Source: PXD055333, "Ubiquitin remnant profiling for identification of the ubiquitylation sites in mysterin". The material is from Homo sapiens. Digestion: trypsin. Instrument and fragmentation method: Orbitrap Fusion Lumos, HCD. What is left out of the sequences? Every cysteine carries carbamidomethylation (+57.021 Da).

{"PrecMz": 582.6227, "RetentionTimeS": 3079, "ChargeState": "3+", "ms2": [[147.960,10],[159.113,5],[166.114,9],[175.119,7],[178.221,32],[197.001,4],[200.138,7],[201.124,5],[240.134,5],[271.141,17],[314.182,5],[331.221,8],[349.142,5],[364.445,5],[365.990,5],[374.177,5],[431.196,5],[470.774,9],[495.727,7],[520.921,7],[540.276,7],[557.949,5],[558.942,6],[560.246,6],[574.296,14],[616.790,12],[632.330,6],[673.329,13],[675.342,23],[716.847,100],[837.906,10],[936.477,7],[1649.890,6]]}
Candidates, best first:
1) AK[+114.0429]SLIEEGGDWDRR, confident
Theoretical neutral mass: 1744.8493 Da; Precursor error: -1.7 ppm; Backbone bonds with an ion: 11 of 13; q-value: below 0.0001; Source protein: 26S proteasome non-ATPase regulatory subunit 6 (PSMD6, Q15008); Residues: 164-177; Protein's organism: Homo sapiens
Annotated peaks:
166.114: y2(2+)
175.119: y1
201.124: SL internal
314.182: b2
331.221: y2
374.177: y5(2+)
431.196: y7(2+)
495.727: y8(2+)
560.246: y9(2+)
616.790: y10(2+)
632.330: y4
673.329: y11(2+)
716.847: y12(2+)
837.906: y13(2+)